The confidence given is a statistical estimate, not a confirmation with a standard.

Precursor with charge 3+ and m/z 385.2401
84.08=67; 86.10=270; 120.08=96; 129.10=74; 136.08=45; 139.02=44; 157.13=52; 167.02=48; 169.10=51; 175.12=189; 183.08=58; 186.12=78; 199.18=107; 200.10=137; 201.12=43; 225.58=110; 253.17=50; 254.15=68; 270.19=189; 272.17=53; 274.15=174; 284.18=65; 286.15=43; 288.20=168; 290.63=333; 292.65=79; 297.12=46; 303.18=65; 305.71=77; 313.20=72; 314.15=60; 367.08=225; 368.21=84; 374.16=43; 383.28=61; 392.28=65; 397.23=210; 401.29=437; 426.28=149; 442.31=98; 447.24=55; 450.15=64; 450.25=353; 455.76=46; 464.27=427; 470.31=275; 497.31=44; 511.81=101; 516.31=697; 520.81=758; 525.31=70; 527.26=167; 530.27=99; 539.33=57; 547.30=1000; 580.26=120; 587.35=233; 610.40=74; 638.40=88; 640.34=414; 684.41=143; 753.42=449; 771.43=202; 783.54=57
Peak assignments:
imm L/I: 86.10
int PA: 169.10
y1: 175.12
a2: 199.18
b5++: 284.18
y2: 288.20
b7-H2O++: 368.21
b3: 383.28
y3: 401.29
a4: 442.31
y8++: 464.27
b4: 470.31
y9-H2O++: 511.81
y4: 516.31
y9++: 520.81
y5: 587.35
a6: 610.40
b6: 638.40
y6: 684.41
b7: 753.42
y7: 771.43
Suggested sequence: LIRSPADLIR (99%)
Mods: none
Chemical formula: C51H92N16O14
Calculated monoisotopic mass: 1152.6979 Da
Matched intensity: 48%
Cleavages seen: 9 of 9
Protein's organism: Mus musculus
Observed mass: 1152.698 Da

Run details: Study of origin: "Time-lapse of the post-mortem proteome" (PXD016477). The sample was obtained from Mus musculus. Sample details: strain: CBB6F1; material: mandible (dentary); genotype: wild type; treatment: post-mortem at 21 °C; time: 24 h post-mortem. Digested with trypsin. MS used: Q Exactive.